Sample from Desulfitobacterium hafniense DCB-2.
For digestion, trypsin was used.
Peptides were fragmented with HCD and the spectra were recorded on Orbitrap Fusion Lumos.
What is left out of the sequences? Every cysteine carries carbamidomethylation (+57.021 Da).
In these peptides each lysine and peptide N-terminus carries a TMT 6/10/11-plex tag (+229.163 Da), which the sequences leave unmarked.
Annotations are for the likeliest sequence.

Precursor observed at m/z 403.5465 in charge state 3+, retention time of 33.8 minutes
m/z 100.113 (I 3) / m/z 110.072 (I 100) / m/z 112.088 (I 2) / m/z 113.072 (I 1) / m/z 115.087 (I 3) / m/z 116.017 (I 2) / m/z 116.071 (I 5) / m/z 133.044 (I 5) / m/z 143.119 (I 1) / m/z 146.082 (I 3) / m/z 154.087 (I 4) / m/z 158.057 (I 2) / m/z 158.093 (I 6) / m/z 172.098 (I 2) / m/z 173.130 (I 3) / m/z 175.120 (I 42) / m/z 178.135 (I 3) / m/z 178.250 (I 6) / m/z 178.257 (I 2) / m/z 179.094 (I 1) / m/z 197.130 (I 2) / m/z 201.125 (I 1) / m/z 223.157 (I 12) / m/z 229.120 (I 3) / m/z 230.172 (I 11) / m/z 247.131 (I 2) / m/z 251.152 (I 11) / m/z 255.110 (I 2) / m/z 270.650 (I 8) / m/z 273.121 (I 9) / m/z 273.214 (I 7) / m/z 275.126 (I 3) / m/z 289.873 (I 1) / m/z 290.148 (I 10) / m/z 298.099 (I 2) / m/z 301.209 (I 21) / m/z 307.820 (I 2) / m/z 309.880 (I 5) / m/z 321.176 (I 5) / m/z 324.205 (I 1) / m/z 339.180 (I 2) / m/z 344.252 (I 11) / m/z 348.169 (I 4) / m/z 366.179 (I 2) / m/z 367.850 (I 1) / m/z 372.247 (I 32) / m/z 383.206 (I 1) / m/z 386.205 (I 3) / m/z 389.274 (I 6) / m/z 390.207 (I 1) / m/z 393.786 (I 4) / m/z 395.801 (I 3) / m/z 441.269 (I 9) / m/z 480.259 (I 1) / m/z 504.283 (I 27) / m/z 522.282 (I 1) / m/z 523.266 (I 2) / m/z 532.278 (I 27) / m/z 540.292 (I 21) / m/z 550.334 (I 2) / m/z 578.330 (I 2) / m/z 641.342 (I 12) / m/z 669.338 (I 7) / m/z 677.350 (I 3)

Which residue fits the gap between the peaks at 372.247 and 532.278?
It works out to 160.031, which fits cysteine (C) with carbamidomethylation (residue mass 160.031).

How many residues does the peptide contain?
Number of residues: 8.

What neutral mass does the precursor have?
Taking the proton mass 1.00728 off the m/z and then multiplying by 3 gives 1207.618 Da.

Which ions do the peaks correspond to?
175.120: y1 +R
290.148: y2 +D
540.292: y4 +HL
270.650: y4(2+)
677.350: y5 +H
339.180: y5(2+)
301.209: b1 +A
372.247: b2 +A
532.278: b3 +C
669.338: b4 +H
158.093: y1-NH3
273.121: y2-NH3
386.205: y3-NH3
522.282: y4-H2O
523.266: y4-NH3
273.214: a1
344.252: a2
504.283: a3
641.342: a4
201.125: internal-LD-CO
223.157: internal-HL-CO
229.120: internal-LD
247.131: internal-HH-CO
251.152: internal-HL
275.126: internal-HH
298.099: internal-CH
366.179: internal-HLD
110.072: H immonium
112.088: R-NH3 immonium
133.044: C(cam) immonium
230.172: intact tag

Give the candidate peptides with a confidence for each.
* AACHHLDR (99%)

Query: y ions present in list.
y1, y2, y4 and y5.

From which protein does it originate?
Oligopeptide/dipeptide ABC transporter, ATPase subunit (Dhaf_3017, B8FZX9), residues 317 to 324.